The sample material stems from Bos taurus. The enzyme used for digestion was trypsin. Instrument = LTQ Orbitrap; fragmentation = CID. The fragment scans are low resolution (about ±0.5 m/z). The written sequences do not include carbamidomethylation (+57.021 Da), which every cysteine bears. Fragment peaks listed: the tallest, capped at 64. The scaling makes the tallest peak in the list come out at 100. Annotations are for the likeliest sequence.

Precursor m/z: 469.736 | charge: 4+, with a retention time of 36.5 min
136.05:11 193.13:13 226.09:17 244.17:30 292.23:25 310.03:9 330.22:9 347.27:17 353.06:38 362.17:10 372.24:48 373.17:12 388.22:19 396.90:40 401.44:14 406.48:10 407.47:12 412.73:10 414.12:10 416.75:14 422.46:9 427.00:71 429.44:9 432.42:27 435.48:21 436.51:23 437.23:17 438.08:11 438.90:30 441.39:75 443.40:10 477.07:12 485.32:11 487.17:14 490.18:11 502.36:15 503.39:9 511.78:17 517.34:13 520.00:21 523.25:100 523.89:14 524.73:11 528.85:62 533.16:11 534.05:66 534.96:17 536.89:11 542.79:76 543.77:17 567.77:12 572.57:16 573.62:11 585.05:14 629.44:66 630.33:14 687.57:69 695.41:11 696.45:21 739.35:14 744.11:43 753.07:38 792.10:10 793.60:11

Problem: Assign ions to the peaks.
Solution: 136.05 is imm. Y; 310.03 is b3; 372.24 is y3; 373.17 is y3 isotope; 396.90 is y7(2+); 485.32 is y4; 523.25 is y14(3+); 542.79 is b10(2+); 629.44 is y6; 630.33 is y6 isotope; 696.45 is b13(2+); 753.07 is b14(2+)

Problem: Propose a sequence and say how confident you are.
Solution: DGHHAARTTHYGSLPQK (almost certain)

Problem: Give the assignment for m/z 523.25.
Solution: It is y14(3+) at m/z 523.25: the last 14 residues (HAARTTHYGSLPQK), charge 3+.

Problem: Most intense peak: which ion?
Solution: m/z 523.25 is identified as y14(3+), representing the last 14 residues (HAARTTHYGSLPQK), charge 3+.

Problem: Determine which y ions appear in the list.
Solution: y3, y4, y6, y7 and y14.